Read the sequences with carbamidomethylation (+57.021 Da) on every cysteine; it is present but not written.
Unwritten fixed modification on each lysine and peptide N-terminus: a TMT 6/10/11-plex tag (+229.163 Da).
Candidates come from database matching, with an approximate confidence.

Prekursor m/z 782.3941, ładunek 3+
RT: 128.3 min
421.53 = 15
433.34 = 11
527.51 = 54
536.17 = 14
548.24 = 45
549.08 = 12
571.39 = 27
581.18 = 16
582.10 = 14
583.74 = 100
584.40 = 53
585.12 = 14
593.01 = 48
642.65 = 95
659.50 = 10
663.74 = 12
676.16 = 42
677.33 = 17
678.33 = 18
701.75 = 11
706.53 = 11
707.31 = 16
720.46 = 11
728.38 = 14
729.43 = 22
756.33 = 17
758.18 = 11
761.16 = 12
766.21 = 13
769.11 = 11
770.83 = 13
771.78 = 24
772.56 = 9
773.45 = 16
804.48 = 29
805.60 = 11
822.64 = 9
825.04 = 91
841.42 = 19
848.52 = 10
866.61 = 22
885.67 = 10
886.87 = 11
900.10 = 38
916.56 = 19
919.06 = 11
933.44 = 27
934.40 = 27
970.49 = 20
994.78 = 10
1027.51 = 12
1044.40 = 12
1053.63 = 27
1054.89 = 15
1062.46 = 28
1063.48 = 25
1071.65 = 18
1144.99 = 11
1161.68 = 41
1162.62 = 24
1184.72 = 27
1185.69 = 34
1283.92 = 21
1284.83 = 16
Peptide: IQQQ[Deamidated]IETIVEEQQDEER [0.35]; else IQQ[Deamidated]QIETIVEEQQDEER [0.30]; else IQ[Deamidated]QQIETIVEEQQDEER [0.30]
Organism: Paratrimastix pyriformis
Ion assignments for the leading candidate: 433.34 = y3 | 548.24 = y4 | 676.16 = y5 | 804.48 = y6 | 933.44 = y7 | 1062.46 = y8 | 1161.68 = y9 | 728.38 = b4 | 841.42 = b5 | 970.49 = b6 | 1071.65 = b7 | 1184.72 = b8 | 593.01 = b8++ | 1283.92 = b9 | 642.65 = b9++ | 771.78 = b11++ | 1053.63 = b7-H2O | 583.74 = b8-H2O++ | 571.39 = a3 | 549.08 = y4 isotope | 677.33 = y5 isotope | 805.60 = y6 isotope | 1162.62 = y9 isotope | 1284.83 = b9 isotope

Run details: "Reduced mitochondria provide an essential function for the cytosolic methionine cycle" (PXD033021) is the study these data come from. The material is from Paratrimastix pyriformis. Digestion enzyme: trypsin. The fragmentation method was CID, and the measurements were made on Orbitrap Fusion. MS2 resolution: low (0.5 m/z tolerance).